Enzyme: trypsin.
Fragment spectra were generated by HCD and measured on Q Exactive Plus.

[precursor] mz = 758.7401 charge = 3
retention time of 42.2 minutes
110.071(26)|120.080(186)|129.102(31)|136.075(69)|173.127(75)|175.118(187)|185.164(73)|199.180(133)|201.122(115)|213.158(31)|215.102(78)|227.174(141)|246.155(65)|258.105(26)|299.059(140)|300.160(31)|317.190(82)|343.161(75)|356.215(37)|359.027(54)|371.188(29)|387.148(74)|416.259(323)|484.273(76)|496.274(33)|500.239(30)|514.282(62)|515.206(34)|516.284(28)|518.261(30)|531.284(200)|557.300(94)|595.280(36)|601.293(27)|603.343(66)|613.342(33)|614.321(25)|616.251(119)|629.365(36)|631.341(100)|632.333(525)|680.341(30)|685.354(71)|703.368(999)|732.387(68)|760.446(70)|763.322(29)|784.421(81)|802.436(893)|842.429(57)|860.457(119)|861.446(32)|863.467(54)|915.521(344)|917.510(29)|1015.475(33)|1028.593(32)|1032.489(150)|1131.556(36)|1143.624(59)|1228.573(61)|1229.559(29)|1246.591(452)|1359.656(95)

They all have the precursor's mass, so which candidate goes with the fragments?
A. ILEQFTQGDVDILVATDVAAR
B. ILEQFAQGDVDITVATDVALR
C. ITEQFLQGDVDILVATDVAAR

Answer: A
Match counts for b and y ions: 20 for A, 5 for B and 17 for C.

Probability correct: 99%
Fragment matches:
120.08  imm(F)
175.12  y1
185.16  internal LV-CO
199.18  a2
213.16  internal LV
215.10  internal DV
227.17  b2
246.16  y2
258.11  internal EQ
300.16  y3-NH3
317.19  y3
356.22  b3
371.19  internal LEQ
387.15  internal GDVD
416.26  y4
484.27  b4
518.26  internal LEQF
531.28  y5
603.34  a5
613.34  y12-NH3++
614.32  b5-NH3
631.34  b5
632.33  y6
685.35  y7-H2O
703.37  y7
732.39  b6
784.42  y8-H2O
802.44  y8
842.43  b7-H2O
915.52  y9
1015.48  b9-NH3
1028.59  y10
1032.49  b9
1131.56  b10
1143.62  y11
1228.57  b11-H2O
1229.56  b11-NH3
1246.59  b11
1359.66  b12